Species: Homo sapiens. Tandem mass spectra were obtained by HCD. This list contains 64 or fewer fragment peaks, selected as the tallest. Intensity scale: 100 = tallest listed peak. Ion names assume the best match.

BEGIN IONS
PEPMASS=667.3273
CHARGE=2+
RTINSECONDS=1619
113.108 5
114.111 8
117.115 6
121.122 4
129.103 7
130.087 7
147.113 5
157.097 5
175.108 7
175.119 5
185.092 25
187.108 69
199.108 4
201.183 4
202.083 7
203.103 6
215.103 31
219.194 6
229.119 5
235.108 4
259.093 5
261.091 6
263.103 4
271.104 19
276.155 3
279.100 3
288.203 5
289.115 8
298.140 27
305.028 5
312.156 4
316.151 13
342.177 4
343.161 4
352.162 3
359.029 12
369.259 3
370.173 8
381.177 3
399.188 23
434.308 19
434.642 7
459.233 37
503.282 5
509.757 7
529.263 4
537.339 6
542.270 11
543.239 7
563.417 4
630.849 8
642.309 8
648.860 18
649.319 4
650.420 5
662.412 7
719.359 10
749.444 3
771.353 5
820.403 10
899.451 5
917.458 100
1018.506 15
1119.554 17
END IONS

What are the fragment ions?
147.113: y1 +K | 276.155: y2 +E | 503.282: y4 +QV | 719.359: y6 +SE | 820.403: y7 +T | 917.458: y8 +P | 459.233: y8^2 | 1018.506: y9 +T | 509.757: y9^2 | 1119.554: y10 +T | 215.103: b2 +DV | 316.151: b3 +T | 129.103: y1-18 | 130.087: y1-17 | 899.451: y8-18 | 298.140: b3-18 | 399.188: b4-18 | 187.108: a2 | 175.108: TT-28 internal | 185.092: TT-18 internal | 199.108: TP internal | 203.103: TT internal | 229.119: VE internal | 543.239: PTSEQ internal | 642.309: PTSEQV internal

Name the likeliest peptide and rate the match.
DVTTPTSEQVEK
Confidence: firm, 99%

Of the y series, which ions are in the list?
y1, y2, y4, y6, y7, y8, y9 and y10.

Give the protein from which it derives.
Mevalonate kinase (MVK, Q03426), residues 79 to 90.

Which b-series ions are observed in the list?
b2 and b3.

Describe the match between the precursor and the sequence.
The deviation from the calculated m/z of 667.3277 is -0.6 ppm.